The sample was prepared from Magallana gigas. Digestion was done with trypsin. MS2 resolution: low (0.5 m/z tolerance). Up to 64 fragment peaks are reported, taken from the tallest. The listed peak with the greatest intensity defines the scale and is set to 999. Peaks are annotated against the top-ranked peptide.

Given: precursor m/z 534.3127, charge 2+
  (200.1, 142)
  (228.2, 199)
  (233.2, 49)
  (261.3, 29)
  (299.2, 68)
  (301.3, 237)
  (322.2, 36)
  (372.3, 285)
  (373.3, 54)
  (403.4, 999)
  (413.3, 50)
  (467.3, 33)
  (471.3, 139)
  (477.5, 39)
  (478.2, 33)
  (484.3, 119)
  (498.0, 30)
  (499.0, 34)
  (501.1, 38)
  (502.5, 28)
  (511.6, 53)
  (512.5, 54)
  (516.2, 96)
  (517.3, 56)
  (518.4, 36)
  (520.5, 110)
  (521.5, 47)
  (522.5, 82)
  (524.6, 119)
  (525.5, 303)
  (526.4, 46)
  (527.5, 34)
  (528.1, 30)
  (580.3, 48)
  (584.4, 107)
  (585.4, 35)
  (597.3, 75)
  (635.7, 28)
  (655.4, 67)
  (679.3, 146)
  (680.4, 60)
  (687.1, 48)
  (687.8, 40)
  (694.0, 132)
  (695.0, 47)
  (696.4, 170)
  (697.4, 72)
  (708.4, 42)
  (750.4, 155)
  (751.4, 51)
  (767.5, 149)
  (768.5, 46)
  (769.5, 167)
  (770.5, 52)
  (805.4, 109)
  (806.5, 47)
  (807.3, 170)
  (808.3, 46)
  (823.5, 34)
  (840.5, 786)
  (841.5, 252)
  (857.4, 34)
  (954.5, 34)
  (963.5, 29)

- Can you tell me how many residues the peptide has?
  Number of residues: 11.

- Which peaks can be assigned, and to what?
  200.1 → a2
228.2 → b2
299.2 → b3
301.3 → y3
372.3 → y4
373.3 → y4 13C
413.3 → b4
467.3 → b5-17
471.3 → y5
484.3 → b5
525.5 → precursor-18^2+
580.3 → b6-17
584.4 → y6
585.4 → y6 13C
597.3 → b6
655.4 → y7
679.3 → b7-17
680.4 → b7-17 13C
696.4 → b7
697.4 → b7 13C
750.4 → b8-17
767.5 → b8
768.5 → b8 13C
769.5 → y8
770.5 → y8 13C
823.5 → y9-17
840.5 → y9
841.5 → y9 13C

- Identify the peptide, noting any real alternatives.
  NIANAIVAPGK - 0.99

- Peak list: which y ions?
  y3, y4, y5, y6, y7, y8 and y9.

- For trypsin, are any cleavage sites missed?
  There are none.